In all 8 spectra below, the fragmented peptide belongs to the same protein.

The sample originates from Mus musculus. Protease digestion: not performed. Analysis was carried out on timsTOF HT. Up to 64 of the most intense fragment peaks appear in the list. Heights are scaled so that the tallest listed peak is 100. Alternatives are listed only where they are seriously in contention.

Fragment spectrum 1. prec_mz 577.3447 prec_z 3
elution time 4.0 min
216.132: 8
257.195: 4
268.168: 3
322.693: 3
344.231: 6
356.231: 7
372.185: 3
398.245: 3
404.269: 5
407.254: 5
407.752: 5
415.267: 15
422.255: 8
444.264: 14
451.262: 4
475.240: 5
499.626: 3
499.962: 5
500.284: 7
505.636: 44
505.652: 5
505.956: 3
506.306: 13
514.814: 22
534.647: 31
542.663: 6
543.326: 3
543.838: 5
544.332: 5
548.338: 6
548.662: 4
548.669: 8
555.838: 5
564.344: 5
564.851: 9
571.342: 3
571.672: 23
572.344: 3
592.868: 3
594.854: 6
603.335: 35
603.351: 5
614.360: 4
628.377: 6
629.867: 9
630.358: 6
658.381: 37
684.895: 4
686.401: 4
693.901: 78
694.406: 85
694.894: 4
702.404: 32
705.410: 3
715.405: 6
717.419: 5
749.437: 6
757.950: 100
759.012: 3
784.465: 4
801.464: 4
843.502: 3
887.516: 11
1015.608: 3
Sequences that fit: {"SKKAGATAKGKVGGRWK": 0.99}
Ion assignments:
603.335 y5
702.404 y6
887.516 y8
444.264 y8++
1015.608 y9
543.838 y10++
629.867 y12++
658.381 y13++
693.901 y14++
757.950 y15++
505.636 y15+++
216.132 b2
344.231 b3
415.267 b4
543.326 b6
322.693 b7++
715.405 b8
843.502 b9
422.255 b9++
514.814 b11++
564.344 b12++
592.868 b13++
684.895 y14-H2O++
749.437 y15-NH3++
398.245 b4-NH3
506.306 b11-NH3++
555.838 b12-NH3++
571.342 precursor-H2O+++
571.672 precursor-NH3+++
257.195 KK internal
694.406 y14++ M+1

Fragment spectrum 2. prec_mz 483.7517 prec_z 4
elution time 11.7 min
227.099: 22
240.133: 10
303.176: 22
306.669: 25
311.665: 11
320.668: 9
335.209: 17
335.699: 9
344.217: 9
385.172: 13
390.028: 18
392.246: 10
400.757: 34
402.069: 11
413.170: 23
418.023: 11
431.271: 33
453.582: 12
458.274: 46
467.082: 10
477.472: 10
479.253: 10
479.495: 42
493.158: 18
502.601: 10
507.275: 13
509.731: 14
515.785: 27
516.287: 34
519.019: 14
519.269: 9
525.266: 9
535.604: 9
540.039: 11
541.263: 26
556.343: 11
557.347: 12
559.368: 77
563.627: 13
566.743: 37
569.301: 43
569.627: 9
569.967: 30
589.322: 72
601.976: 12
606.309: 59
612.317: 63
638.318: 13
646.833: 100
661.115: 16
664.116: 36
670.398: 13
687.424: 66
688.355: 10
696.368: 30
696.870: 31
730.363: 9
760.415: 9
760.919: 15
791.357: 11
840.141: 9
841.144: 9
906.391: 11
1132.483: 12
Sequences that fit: {"PEGEKVDFDDIQKKRQ": 0.99}
Ion assignments:
303.176 y2
431.271 y3
559.368 y4
687.424 y5
344.217 y5++
400.757 y6++
458.274 y7++
515.785 y8++
589.322 y9++
646.833 y10++
696.368 y11++
760.415 y12++
507.275 y12+++
569.301 y14+++
612.317 y15+++
227.099 b2
413.170 b4
541.263 b5
320.668 b6++
1132.483 b10
566.743 b10++
670.398 y5-NH3
335.699 y5-NH3++
392.246 y6-NH3++
638.318 y10-NH3++
311.665 b6-H2O++
385.172 a4
479.253 precursor-H2O++++
479.495 precursor-NH3++++
493.158 DFDD internal
516.287 y8++ M+1
696.870 y11++ M+1
760.919 y12++ M+1

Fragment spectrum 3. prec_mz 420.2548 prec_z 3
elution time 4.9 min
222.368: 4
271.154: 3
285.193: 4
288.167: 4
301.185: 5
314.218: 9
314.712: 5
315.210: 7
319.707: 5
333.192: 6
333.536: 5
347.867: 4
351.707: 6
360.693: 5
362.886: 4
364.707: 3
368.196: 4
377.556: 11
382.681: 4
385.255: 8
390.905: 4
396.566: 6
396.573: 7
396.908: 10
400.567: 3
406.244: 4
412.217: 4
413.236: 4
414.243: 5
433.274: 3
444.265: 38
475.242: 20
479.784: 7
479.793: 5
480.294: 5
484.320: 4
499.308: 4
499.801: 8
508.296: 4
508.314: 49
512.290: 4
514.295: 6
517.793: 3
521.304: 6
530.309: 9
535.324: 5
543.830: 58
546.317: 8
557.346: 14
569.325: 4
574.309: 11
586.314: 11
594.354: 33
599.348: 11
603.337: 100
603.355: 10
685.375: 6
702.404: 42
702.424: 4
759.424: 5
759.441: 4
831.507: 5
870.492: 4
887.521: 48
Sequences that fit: {"ATAKGKVGGRWK": 0.90}
Ion assignments:
333.192 y2
546.317 y4
603.337 y5
702.404 y6
351.707 y6++
887.521 y8
444.265 y8++
508.314 y9++
543.830 y10++
594.354 y11++
396.573 y11+++
557.346 b6
586.314 y5-NH3
685.375 y6-NH3
870.492 y8-NH3
499.801 y9-NH3++
535.324 y10-NH3++
412.217 b5-NH3
319.707 b7-H2O++
414.243 precursor-H2O+++
271.154 GGR internal
285.193 GKV internal
314.218 KGK internal
385.255 AKGK internal
396.908 y11+++ M+1

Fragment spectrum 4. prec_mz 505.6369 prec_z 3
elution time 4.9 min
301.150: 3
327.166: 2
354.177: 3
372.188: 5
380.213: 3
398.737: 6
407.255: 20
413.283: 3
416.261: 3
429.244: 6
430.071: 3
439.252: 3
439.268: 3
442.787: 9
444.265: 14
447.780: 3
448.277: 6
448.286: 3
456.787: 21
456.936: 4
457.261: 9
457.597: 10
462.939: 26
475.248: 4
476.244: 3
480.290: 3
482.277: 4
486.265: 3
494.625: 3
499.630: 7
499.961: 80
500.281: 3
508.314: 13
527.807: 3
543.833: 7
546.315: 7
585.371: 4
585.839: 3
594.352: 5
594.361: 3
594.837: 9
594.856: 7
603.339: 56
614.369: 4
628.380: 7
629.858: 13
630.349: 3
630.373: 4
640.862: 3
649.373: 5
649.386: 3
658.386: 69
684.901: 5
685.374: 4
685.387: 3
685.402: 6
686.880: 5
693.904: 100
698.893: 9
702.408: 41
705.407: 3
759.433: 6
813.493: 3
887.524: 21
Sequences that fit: {"KAGATAKGKVGGRWK": 0.99}
Ion assignments:
546.315 y4
603.339 y5
702.408 y6
887.524 y8
444.265 y8++
508.314 y9++
543.833 y10++
594.352 y11++
658.386 y13++
693.904 y14++
462.939 y14+++
429.244 b5
500.281 b6
628.380 b7
685.402 b8
813.493 b9
407.255 b9++
456.787 b10++
684.901 b14++
685.374 y6-NH3
585.839 y11-NH3++
649.373 y13-H2O++
685.387 y14-NH3++
482.277 b6-H2O
398.737 b9-NH3++
447.780 b10-H2O++
448.277 b10-NH3++
499.630 precursor-H2O+++
499.961 precursor-NH3+++
301.150 AGAT internal
594.856 y11++ M+1

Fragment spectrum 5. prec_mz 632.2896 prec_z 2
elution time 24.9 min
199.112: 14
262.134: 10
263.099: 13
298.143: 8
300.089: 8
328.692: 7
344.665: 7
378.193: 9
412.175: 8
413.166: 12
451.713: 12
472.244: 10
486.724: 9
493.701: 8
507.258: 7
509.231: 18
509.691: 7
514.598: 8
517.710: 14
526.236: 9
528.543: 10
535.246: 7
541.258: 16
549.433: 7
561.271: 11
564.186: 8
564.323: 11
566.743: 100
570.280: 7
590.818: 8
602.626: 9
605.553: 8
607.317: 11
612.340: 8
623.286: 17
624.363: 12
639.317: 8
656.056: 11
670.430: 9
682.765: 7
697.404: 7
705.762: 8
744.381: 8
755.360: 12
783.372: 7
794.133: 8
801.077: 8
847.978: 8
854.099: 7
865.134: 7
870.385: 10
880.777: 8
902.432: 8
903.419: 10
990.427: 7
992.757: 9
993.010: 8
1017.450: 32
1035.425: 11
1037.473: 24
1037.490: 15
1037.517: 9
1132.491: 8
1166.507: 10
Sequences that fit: {"PEGEKVDFDDI": 0.99}
Ion assignments:
509.231 y4
1037.473 y9
1166.507 y10
413.166 b4
541.258 b5
755.360 b7
902.432 b8
451.713 b8++
1017.450 b9
1132.491 b10
566.743 b10++
262.134 b5-H2O++
623.286 precursor-H2O++

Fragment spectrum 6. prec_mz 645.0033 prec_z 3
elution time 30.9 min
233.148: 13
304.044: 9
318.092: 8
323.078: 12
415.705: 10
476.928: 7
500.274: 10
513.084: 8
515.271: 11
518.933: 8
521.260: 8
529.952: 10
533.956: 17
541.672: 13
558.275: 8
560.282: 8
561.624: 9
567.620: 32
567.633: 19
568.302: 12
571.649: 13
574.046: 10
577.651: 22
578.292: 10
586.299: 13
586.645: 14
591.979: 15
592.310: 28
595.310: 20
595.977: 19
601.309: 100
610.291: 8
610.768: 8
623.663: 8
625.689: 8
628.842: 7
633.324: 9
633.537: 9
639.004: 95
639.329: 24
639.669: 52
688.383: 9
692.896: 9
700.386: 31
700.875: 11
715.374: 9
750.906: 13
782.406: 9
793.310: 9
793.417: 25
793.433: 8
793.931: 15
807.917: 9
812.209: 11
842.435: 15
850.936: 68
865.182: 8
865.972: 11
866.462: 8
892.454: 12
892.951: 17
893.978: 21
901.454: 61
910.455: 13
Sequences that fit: {"SDDKLRDKAKELWDTL": 0.99}
Ion assignments:
233.148 y2
865.972 y14++
577.651 y14+++
318.092 b3
715.374 b6
415.705 b7++
515.271 b9++
700.386 b12++
793.417 b13++
850.936 b14++
901.454 b15++
601.309 y10-NH3++
842.435 b14-NH3++
892.454 b15-H2O++
892.951 b15-NH3++
639.004 precursor-H2O+++
639.329 precursor-NH3+++
639.669 precursor-NH3+++ M+1

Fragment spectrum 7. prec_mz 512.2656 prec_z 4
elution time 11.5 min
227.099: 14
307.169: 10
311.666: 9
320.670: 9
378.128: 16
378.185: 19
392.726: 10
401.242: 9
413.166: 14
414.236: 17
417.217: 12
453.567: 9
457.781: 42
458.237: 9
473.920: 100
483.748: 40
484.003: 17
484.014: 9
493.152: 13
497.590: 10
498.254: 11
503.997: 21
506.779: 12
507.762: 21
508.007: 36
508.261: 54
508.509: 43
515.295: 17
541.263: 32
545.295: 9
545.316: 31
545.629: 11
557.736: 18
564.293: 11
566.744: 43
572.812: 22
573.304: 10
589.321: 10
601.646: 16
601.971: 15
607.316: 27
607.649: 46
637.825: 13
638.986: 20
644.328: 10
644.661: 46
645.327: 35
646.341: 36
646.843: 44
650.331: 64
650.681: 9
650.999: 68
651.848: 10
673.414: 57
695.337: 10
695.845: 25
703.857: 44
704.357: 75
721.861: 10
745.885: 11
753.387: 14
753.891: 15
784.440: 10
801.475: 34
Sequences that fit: {"PEGEKVDFDDIQKKRQN": 0.99}
Ion assignments:
417.217 y3
545.316 y4
673.414 y5
801.475 y6
401.242 y6++
457.781 y7++
515.295 y8++
572.812 y9++
646.341 y10++
703.857 y11++
753.387 y12++
545.295 y13+++
607.316 y15+++
650.331 y16+++
227.099 b2
413.166 b4
541.263 b5
320.670 b6++
378.185 b7++
566.744 b10++
784.440 y6-NH3
392.726 y6-NH3++
506.779 y8-NH3++
564.293 y9-NH3++
637.825 y10-NH3++
695.337 y11-NH3++
311.666 b6-H2O++
557.736 b10-H2O++
507.762 precursor-H2O++++
508.007 precursor-NH3++++
378.128 DFD internal
414.236 GEKV internal
508.261 precursor-NH3++++ M+1
508.509 precursor-NH3++++ M+2
545.629 y13+++ M+1
607.649 y15+++ M+1
646.843 y10++ M+1
704.357 y11++ M+1
753.891 y12++ M+1

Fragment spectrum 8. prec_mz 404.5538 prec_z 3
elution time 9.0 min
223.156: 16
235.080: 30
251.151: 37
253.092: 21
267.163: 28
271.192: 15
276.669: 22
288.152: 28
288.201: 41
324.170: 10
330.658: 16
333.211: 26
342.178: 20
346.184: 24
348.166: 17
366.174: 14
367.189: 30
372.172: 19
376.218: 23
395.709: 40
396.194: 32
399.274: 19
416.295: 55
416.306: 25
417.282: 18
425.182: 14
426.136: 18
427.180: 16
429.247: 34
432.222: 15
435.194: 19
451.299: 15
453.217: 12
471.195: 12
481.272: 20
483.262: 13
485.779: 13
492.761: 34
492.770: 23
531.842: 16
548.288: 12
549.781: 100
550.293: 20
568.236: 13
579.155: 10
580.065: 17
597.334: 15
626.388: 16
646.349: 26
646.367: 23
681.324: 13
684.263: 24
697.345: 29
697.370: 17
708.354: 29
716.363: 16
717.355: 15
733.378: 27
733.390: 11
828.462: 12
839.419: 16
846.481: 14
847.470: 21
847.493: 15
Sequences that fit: {"IDHLSDDKLR": 0.99}
Ion assignments:
288.201 y2
416.295 y3
646.349 y5
733.378 y6
367.189 y6++
549.781 y9++
366.174 b3
681.324 b6
399.274 y3-NH3
716.363 y6-NH3
828.462 y7-H2O
483.262 y8-H2O++
348.166 b3-H2O
548.288 b5-H2O

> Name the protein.
Troponin T, fast skeletal muscle (Tnnt3, Q9QZ47).

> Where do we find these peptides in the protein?
PEGEKVDFDDI (63-73), PEGEKVDFDDIQKKRQ (63-78), PEGEKVDFDDIQKKRQN (63-79), IDHLSDDKLR (202-211), SDDKLRDKAKELWDTL (206-221), SKKAGATAKGKVGGRWK (256-272), KAGATAKGKVGGRWK (258-272), ATAKGKVGGRWK (261-272).

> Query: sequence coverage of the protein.
The sequence coverage is 54 of 272 residues, equal to 20%.